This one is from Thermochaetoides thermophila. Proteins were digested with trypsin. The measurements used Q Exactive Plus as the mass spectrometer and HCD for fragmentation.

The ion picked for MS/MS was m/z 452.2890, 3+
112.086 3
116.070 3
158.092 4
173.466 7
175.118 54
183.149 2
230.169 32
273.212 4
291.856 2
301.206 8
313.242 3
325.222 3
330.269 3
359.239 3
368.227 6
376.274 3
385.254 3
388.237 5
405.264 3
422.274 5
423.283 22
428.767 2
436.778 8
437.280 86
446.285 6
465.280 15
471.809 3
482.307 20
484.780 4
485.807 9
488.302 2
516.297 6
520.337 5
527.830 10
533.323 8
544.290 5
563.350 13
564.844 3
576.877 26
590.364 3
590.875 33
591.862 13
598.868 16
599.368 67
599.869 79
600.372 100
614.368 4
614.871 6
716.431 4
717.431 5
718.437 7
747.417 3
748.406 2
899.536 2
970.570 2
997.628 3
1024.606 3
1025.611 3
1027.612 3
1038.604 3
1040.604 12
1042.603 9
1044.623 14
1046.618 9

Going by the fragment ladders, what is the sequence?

With a charge of 3+, the precursor at m/z 452.2890 amounts to 1353.845 Da as a neutral molecule.

Stepping through the y ions from the C-terminus, beginning from water plus a proton (19.018):
y1 175.118: +156.100 = R
y3 385.254: +210.136 = tentatively L/I + P, order unknown
y4 482.307: +97.053 = P
Taking the last y ion from MH+ leaves 872.55 = a stretch of undetermined residues

The b ions, taken from the N-terminus, build up from a proton (1.007):
b1 301.206: +300.199 = A with the terminal +229.16
b2 388.237: +87.031 = S
b3 516.297: +128.060 = Q

Across the two ladders, b 516.297 to the complement of y 482.307: 357.26 = K(+229.16)

Partial sequence: (+229.16)-ASQK(+229.16)P<gap 210.136>R.

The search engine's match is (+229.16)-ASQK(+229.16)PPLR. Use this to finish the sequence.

PL weighs 210.137, for the gap of 210.136.
The peptide's calculated mass is 1353.850 Da.

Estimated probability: 99%
Peak assignments:
175.118: y1
385.254: y3
482.307: y4
527.830: y7(2+)
301.206: b1
388.237: b2
516.297: b3
437.280: b4(2+)
485.807: b5(2+)
590.875: b7(2+)
158.092: y1-NH3
368.227: y3-NH3
465.280: y4-NH3
428.767: b4-NH3(2+)
273.212: a1
488.302: a3
446.285: precursor-H2O(3+)
112.086: immonium R-NH3
230.169: cleaved tag